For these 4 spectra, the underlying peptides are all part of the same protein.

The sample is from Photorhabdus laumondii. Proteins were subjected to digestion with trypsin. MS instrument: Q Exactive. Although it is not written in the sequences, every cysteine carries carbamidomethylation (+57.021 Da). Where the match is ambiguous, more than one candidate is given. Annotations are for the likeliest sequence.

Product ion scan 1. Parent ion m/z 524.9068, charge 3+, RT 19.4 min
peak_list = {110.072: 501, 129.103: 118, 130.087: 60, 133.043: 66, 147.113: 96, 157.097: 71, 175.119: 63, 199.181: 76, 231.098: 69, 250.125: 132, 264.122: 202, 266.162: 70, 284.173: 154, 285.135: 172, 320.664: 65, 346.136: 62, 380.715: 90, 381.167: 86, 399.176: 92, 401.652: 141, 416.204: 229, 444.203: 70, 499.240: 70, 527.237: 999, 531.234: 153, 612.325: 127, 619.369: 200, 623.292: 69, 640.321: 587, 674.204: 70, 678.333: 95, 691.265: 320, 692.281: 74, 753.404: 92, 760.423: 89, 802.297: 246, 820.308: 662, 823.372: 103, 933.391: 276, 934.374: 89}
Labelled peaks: 110.072 (imm H), 129.103 (y(1)-H2O), 130.087 (y(1)-NH3), 133.043 (imm C(cam)), 147.113 (y(1)), 264.122 (b(4)²⁺), 266.162 (y(2)-H2O), 284.173 (y(2)), 285.135 (b(2)), 320.664 (b(5)²⁺), 346.136 (y(5)²⁺), 381.167 (b(3)-H2O), 399.176 (b(3)), 401.652 (y(6)-H2O²⁺), 444.203 (y(3)), 499.240 (a(4)), 527.237 (b(4)), 531.234 (y(4)), 612.325 (a(5)), 623.292 (b(5)-NH3), 640.321 (b(5)), 691.265 (y(5)), 753.404 (b(6)), 802.297 (y(6)-H2O), 820.308 (y(6)), 933.391 (y(7))
Putative peptide: HFNQLIECSCHK
Probability correct: 99%
Other possibilities: none close

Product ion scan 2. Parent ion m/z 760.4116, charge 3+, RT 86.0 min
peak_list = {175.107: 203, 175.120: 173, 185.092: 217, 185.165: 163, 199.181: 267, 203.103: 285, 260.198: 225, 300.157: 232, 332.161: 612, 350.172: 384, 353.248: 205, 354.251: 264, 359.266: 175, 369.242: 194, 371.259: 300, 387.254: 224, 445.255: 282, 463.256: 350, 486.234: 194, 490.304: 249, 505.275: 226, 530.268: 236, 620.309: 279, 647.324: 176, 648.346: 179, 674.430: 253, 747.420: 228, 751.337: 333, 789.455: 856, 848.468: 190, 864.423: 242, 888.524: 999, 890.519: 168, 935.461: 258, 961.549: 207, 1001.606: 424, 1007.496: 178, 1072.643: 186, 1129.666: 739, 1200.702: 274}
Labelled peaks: 175.107 (a(2)), 185.092 (b(2)-H2O), 203.103 (b(2)), 260.198 (y(2)), 300.157 (internal DAL), 332.161 (b(3)-H2O), 350.172 (b(3)), 359.266 (y(3)), 463.256 (b(4)), 490.304 (y(4)), 647.324 (b(6)-H2O), 674.430 (y(6)), 789.455 (y(7)), 888.524 (y(8)), 1001.606 (y(9)), 1072.643 (y(10)), 1129.666 (y(11)), 1200.702 (y(12))
Putative peptide: TTFIMATGQQAGALVDALMVLK
Probability correct: 99%
Other possibilities: none close

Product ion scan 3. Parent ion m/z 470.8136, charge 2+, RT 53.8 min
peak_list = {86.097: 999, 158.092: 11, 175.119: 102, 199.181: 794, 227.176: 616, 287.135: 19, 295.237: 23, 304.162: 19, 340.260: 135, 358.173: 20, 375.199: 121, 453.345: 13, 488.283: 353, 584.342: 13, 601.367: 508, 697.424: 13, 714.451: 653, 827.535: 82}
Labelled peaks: 86.097 (imm L/I), 158.092 (y(1)-NH3), 175.119 (y(1)), 199.181 (a(2)), 227.176 (b(2)), 287.135 (y(2)-NH3), 304.162 (y(2)), 340.260 (b(3)), 358.173 (y(3)-NH3), 375.199 (y(3)), 453.345 (b(4)), 488.283 (y(4)), 584.342 (y(5)-NH3), 601.367 (y(5)), 697.424 (y(6)-NH3), 714.451 (y(6)), 827.535 (y(7))
Putative peptide: LLILLAER
Probability correct: 99%
Other possibilities: none close

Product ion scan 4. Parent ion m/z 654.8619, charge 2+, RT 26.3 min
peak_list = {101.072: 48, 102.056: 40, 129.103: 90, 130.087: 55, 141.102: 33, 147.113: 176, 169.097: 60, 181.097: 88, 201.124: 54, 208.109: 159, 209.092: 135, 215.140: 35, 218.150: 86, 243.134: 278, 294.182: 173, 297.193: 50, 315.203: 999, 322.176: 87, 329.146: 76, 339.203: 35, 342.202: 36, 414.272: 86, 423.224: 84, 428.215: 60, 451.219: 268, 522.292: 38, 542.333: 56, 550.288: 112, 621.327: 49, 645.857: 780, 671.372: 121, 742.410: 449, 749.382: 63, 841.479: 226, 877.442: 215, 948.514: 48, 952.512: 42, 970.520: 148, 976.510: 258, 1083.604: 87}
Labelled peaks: 101.072 (a(1)), 102.056 (imm E), 129.103 (y(1)-H2O), 130.087 (y(1)-NH3), 141.102 (internal PA-CO), 147.113 (y(1)), 169.097 (internal PA), 201.124 (y(2)-NH3), 208.109 (b(2)-H2O), 209.092 (b(2)-NH3), 215.140 (internal IE-CO), 218.150 (y(2)), 243.134 (internal IE), 297.193 (y(3)-H2O), 315.203 (y(3)), 322.176 (b(3)-NH3), 329.146 (internal AEQ), 339.203 (b(3)), 342.202 (internal IEV), 414.272 (y(4)), 428.215 (internal VAEQ), 451.219 (b(4)-NH3), 542.333 (y(5)), 550.288 (b(5)-NH3), 621.327 (b(6)-NH3), 645.857 (prec-H2O²⁺), 671.372 (y(6)), 742.410 (y(7)), 749.382 (b(7)-H2O), 841.479 (y(8)), 877.442 (b(8)-H2O), 952.512 (y(9)-H2O), 970.520 (y(9)), 976.510 (b(9)-H2O), 1083.604 (y(10))
Putative peptide: QPIEVAEQVPAK
Probability correct: 99%
Other possibilities: none close

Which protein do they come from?
Bifunctional chorismate mutase/prephenate dehydratase (pheA, A0A6L9JQ60).

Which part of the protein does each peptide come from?
LLILLAER (20-27), HFNQLIECSCHK (126-137), QPIEVAEQVPAK (285-296), TTFIMATGQQAGALVDALMVLK (297-318).

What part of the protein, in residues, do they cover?
A total of 54 of 385 residues (14%).